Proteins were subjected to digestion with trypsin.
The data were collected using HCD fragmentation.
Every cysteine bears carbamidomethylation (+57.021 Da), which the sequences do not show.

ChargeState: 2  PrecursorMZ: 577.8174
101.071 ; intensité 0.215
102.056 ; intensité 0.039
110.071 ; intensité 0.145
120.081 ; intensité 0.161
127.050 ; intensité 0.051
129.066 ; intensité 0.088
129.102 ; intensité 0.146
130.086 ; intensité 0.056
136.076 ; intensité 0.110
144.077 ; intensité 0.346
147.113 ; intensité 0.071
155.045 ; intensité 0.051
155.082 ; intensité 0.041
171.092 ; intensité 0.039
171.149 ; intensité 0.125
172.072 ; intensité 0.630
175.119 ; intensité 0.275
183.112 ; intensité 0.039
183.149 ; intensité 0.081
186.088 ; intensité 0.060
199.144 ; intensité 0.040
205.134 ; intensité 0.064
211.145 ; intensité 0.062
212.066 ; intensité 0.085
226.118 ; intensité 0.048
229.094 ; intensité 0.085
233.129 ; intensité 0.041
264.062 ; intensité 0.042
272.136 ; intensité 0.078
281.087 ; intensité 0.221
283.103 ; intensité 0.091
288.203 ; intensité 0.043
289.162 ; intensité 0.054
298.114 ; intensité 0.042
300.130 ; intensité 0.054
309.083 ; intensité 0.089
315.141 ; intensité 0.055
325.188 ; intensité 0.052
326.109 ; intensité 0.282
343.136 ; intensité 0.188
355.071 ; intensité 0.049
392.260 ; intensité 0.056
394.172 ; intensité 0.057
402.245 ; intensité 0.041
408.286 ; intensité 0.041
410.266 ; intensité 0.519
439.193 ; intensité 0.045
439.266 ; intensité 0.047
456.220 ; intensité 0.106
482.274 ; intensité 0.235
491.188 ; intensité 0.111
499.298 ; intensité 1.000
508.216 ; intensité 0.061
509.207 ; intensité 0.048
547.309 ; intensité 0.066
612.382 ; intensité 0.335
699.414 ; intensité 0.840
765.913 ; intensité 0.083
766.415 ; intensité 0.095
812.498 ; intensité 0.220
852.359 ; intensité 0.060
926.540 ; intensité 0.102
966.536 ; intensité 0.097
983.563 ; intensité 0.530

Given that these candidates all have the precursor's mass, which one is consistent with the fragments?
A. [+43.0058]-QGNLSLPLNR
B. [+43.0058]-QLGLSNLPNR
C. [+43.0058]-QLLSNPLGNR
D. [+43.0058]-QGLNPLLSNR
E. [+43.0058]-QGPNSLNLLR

Answer A: [+43.0058]-QGNLSLPLNR.

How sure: 0.99
Fragment matches:
y4 499.298
y6 699.414
b1 172.072
y9 983.563
a1 144.077
y5 612.382
b3-NH3 326.109
y1 175.119
y4-NH3 482.274
y7 812.498
imm Q 101.071
b3 343.136
b4 456.220
y8 926.540
y9-NH3 966.536
b2-NH3 212.066
b2 229.094
int(LP-CO) 183.149
y2-NH3 272.136
int(LP) 211.145
a3 315.141
y2 289.162
int(PLN) 325.188
b4-NH3 439.193
y3 402.245